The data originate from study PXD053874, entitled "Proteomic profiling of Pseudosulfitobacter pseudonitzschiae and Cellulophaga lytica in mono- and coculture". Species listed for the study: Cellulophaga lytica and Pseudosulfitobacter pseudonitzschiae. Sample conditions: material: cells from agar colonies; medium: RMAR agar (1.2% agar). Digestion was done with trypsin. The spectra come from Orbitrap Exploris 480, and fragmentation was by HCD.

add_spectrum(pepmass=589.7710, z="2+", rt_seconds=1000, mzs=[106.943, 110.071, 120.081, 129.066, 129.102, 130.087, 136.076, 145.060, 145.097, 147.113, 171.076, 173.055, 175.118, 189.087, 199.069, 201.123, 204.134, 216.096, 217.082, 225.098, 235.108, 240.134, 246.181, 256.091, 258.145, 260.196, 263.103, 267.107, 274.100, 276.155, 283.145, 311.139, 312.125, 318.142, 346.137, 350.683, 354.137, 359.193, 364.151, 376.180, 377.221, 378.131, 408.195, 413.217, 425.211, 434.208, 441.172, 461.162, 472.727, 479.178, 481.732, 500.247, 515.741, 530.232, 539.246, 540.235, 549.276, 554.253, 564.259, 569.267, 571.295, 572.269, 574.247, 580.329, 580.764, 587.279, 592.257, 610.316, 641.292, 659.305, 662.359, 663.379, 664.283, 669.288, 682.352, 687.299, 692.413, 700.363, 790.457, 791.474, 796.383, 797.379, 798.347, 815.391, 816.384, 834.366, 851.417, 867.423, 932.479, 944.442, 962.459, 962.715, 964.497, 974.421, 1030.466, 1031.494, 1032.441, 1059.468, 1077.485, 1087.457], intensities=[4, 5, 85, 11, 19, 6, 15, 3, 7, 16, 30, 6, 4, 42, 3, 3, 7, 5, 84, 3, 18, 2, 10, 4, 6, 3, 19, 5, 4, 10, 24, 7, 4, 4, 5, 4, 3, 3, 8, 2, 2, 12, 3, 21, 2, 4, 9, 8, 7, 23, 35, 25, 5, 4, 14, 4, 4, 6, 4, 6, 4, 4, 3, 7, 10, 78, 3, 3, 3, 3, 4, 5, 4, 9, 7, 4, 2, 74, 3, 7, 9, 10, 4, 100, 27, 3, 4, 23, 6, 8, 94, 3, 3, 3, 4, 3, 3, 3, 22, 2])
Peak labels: {"147.113": "y1 +K", "276.155": "y2 +E", "413.217": "y3 +H", "500.247": "y4 +S", "587.279": "y5 +S", "700.363": "y6 +L", "350.683": "y6^2", "815.391": "y7 +D", "408.195": "y7^2", "962.459": "y8 +F", "481.732": "y8^2", "1077.485": "y9 +D", "539.246": "y9^2", "217.082": "b2 +TD", "364.151": "b3 +F", "479.178": "b4 +D", "592.257": "b5 +L", "129.102": "y1-H2O", "130.087": "y1-NH3", "258.145": "y2-H2O", "569.267": "y5-H2O", "682.352": "y6-H2O", "797.379": "y7-H2O", "944.442": "y8-H2O", "472.727": "y8-H2O^2", "1059.468": "y9-H2O", "199.069": "b2-H2O", "346.137": "b3-H2O", "461.162": "b4-H2O", "574.247": "b5-H2O", "189.087": "a2", "580.764": "prec-H2O^2", "201.123": "internal LS", "225.098": "internal SH", "235.108": "internal DF-CO", "263.103": "internal DF", "267.107": "internal HE", "378.131": "internal DFD", "441.172": "internal SSHE", "110.071": "immonium H", "120.081": "immonium F"}
Proposed peptide: TDFDLSSHEK
Chance of being right: 99%
Modifications: none
Chemical formula: C50H75N13O20
Explained intensity: 72%
Cleavages seen: 9 of 9
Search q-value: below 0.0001
Precursor neutral mass: 1177.527 Da
Residues whose order the peaks leave open: none